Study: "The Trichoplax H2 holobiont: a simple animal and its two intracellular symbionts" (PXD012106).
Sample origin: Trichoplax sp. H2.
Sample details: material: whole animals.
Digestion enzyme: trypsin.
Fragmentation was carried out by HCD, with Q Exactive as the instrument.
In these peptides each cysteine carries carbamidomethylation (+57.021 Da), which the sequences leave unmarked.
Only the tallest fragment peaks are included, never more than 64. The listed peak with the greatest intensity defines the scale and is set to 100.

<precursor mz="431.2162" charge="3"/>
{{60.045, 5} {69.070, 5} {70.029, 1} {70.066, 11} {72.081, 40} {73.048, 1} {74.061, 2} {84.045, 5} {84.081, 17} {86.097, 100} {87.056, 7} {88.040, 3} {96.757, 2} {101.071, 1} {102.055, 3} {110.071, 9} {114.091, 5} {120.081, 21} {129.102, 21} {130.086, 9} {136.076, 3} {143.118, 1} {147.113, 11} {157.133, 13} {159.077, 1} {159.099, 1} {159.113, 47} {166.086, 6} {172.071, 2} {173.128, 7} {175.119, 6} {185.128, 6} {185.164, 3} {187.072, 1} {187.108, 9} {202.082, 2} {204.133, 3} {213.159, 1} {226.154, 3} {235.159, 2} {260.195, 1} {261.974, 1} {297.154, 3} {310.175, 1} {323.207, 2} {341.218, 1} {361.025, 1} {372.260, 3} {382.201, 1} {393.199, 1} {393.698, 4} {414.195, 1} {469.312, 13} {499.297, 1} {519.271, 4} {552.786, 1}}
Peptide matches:
#1 IADNM[Oxidation]FDPPKK (0.90)
Mods: oxidation on M5 | Theoretical neutral mass: 1290.6278 Da | Backbone bonds with an ion: 5 of 10 | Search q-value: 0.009
Explained peaks: 70.07 immonium P; 74.06 y1 2+; 84.08 immonium K-NH3; 86.10 immonium L/I; 87.06 immonium N; 88.04 immonium D; 120.08 immonium F; 129.10 y1-H2O; 130.09 y1-NH3; 147.11 y1; 157.13 a2; 159.08 internal AD-CO; 185.13 b2; 187.07 internal AD; 226.15 internal PK; 235.16 y4 2+; 323.21 internal PPK; 372.26 y3; 414.20 b4; 469.31 y4